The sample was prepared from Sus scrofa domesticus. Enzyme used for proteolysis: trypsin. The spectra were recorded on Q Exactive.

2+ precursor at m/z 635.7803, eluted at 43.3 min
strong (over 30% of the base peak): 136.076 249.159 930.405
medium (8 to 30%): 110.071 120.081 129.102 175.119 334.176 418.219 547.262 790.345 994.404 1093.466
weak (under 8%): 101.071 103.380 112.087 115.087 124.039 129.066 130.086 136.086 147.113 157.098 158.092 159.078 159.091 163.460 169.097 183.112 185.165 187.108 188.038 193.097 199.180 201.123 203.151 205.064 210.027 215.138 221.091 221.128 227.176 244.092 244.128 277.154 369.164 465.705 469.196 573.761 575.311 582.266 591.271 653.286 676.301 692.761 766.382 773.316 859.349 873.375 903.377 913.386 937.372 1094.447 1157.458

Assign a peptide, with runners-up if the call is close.
LYGM[+15.9949]NEEGWR
Assignment confidence: 99%

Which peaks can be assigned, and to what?
175.119 [y1+], 418.219 [y3+], 547.262 [y4+], 676.301 [y5+], 790.345 [y6+], 937.372 [y7+], 469.196 [y7++], 994.404 [y8+], 1157.458 [y9+], 277.154 [b2+], 334.176 [b3+], 158.092 [y1-NH3+], 773.316 [y6-NH3+], 930.405 [y8-CH4SO+], 1093.466 [y9-CH4SO+], 249.159 [a2+], 193.097 [internal YG-CO], 205.064 [internal GM[+15.9949]], 221.091 [internal YG], 244.092 [internal NE], 112.087 [imm(R-NH3)], 136.076 [imm(Y)], 159.091 [imm(W)]